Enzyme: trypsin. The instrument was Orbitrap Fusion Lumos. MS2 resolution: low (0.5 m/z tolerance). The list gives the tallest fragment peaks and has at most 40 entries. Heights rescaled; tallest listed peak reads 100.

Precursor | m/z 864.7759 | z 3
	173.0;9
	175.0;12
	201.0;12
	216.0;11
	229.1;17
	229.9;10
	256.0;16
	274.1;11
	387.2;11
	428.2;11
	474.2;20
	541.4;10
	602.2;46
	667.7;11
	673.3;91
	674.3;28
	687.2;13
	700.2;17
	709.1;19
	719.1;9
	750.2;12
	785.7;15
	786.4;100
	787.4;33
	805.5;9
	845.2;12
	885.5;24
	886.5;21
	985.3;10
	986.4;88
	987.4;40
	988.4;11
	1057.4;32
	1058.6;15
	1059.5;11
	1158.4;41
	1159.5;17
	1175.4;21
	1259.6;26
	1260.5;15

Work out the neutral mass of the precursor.
2591.306 Da. Working: subtract the proton mass 1.00728 from the m/z, then multiply by 3.

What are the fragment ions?
y1 (175.0) | y2 (274.1) | y3 (387.2) | y4 (474.2) | y5 (602.2) | y6 (673.3) | y7 (786.4) | y8 (885.5) | y9 (986.4) | y10 (1057.4) | y11 (1158.4) | y12 (1259.6) | b2 (229.1) | b12 (1175.4) | b14^2+ (667.7) | y2-H2O (256.0) | b10-H2O (985.3) | b18-H2O^2+ (845.2) | a2 (201.0) | y6 isotope (674.3) | y7 isotope (787.4) | y9 isotope (987.4) | y10 isotope (1058.6) | y11 isotope (1159.5) | y12 isotope (1260.5)

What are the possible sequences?
EVASKTSDNAGDGTTTATVLAQSIVR - 0.99

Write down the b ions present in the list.
b2, b12 and b14.